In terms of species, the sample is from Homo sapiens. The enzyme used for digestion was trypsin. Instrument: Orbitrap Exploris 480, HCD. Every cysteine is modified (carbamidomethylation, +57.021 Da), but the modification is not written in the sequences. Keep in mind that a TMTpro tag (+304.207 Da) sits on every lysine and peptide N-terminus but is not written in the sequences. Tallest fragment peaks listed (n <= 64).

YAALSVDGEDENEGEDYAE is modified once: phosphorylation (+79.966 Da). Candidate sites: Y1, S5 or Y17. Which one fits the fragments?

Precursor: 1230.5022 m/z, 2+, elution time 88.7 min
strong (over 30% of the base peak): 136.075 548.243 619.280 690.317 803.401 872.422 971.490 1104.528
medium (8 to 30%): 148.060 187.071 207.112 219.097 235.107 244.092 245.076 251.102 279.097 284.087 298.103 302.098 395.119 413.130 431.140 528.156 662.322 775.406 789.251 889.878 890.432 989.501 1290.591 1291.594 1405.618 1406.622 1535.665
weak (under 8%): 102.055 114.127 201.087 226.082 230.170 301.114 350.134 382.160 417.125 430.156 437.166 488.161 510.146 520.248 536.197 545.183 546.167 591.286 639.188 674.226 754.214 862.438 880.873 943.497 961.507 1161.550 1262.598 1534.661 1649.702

site: Y1 | peptide: Y[Phospho]AALSVDGEDENEGEDYAE. When tested against b1 at 548.243, b3 at 690.317 and b4 at 803.401, the placement at Y1 holds and the placement at S5 does not. When tested against b3 at 690.317, b4 at 803.401 and b7 at 1104.528, the placement at Y1 holds and the placement at Y17 does not.

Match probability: 99%
Explained peaks:
| m/z | ion |
|---|---|
| 102.055 | immonium E |
| 136.075 | immonium Y |
| 148.060 | y1 |
| 187.071 | internal GE |
| 201.087 | y2-H2O |
| 207.112 | internal YA-CO |
| 219.097 | y2 |
| 226.082 | internal EN-H2O |
| 235.107 | internal YA |
| 244.092 | internal EN |
| 245.076 | internal ED |
| 251.102 | internal DY-CO |
| 279.097 | internal DY |
| 284.087 | internal DGE-H2O |
| 301.114 | internal NEG |
| 302.098 | internal DGE |
| 350.134 | internal DYA |
| 382.160 | y3 |
| 417.125 | internal DGED |
| 430.156 | internal ENEG |
| 431.140 | internal GEDE |
| 488.161 | internal EDEN |
| 520.248 | a1 |
| 548.243 | b1 |
| 591.286 | a2 |
| 619.280 | b2 |
| 662.322 | a3 |
| 690.317 | b3 |
| 775.406 | a4 |
| 803.401 | b4 |
| 862.438 | a5 |
| 872.422 | b5-H2O |
| 890.432 | b5 |
| 961.507 | a6 |
| 971.490 | b6-H2O |
| 989.501 | b6 |
| 1104.528 | b7 |
| 1161.550 | b8 |
| 1262.598 | a9 |
| 1290.591 | b9 |
| 1291.594 | b9 M+1 |
| 1405.618 | b10 |
| 1406.622 | b10 M+1 |
| 1534.661 | b11 |
| 1535.665 | b11 M+1 |